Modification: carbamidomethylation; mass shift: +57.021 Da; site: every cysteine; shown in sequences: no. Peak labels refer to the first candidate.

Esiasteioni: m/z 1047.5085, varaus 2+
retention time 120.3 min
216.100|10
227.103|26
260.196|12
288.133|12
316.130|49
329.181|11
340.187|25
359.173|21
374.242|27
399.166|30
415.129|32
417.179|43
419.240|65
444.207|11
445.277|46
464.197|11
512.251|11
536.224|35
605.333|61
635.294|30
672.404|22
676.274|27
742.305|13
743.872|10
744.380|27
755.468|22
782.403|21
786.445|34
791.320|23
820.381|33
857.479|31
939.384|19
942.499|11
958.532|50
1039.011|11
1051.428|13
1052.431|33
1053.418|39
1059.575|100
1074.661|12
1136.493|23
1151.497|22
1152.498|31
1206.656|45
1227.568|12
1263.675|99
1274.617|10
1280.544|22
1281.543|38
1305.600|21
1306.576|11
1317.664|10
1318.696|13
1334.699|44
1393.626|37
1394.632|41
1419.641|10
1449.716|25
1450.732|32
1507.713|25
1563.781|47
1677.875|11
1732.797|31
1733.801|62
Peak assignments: y10 1059.575, y12 1263.675, y9 958.532, b2 316.130, y15 1563.781, y4 445.277, y11 1206.656, y13 1334.699, b3 417.179, y7 786.445, y14+i 1450.732, y8 857.479, b3-18 399.166, y3 374.242, y14 1449.716, y6 672.404, y15(2+) 782.403, b6-17 742.305, y2 260.196, a2 288.133, int TLND 444.207, int TLN 329.181, b4-18 512.251, y13-17 1317.664
Possible peptides:
* WETLNDAGFTTANNIANLK via the M+1 peak | 85%
* another sequence or form | 15%
Elemental formula: C92H141N25O31; Backbone bonds with an ion: 15 of 18; Species: Homo sapiens

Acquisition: The sample comes from Homo sapiens. Recorded for this sample: run type: fraction series; material: cell lysate tryptic digest; method: 2D SCX-RP UHPLC-MS/MS, long gradients; fraction: SCX 20 mM salt step. Proteolysis was carried out with trypsin. Method used for fragmentation: HCD.